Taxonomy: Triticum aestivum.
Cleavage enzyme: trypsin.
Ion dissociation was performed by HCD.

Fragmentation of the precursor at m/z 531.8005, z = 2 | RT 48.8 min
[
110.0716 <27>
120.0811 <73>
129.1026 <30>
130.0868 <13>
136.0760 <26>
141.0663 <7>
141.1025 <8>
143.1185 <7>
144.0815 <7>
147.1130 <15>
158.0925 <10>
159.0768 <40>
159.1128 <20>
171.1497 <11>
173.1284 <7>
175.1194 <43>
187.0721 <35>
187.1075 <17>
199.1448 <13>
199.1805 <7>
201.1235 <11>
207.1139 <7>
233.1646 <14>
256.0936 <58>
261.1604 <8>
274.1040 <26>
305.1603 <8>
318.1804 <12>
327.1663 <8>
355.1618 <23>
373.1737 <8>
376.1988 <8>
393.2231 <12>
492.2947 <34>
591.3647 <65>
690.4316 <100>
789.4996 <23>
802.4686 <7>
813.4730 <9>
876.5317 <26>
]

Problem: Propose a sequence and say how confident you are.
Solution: DASVVVVAFR
Estimated confidence: almost certain, 99%

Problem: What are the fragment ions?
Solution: imm. F at 120.0811, y1-NH3 at 158.0925, a2 at 159.0768, int(SV-CO) at 159.1128, int(VV-CO) at 171.1497, y1 at 175.1194, b2 at 187.0721, int(SV) at 187.1075, int(VV) at 199.1448, b3-H2O at 256.0936, b3 at 274.1040, y2-NH3 at 305.1603, int(VAF) at 318.1804, b4-H2O at 355.1618, b4 at 373.1737, y3-NH3 at 376.1988, y3 at 393.2231, y4 at 492.2947, y5 at 591.3647, y6 at 690.4316, y7 at 789.4996, y8 at 876.5317

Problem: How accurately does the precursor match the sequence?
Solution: The m/z should be 531.8007 in theory, so the error is -0.5 ppm.

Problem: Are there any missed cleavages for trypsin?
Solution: Count: 0.

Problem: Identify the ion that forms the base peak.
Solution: The signal at m/z 690.4316 corresponds to y6, namely the last 6 residues (VVVAFR), charge 1+.

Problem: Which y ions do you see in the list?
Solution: y1, y3, y4, y5, y6, y7 and y8.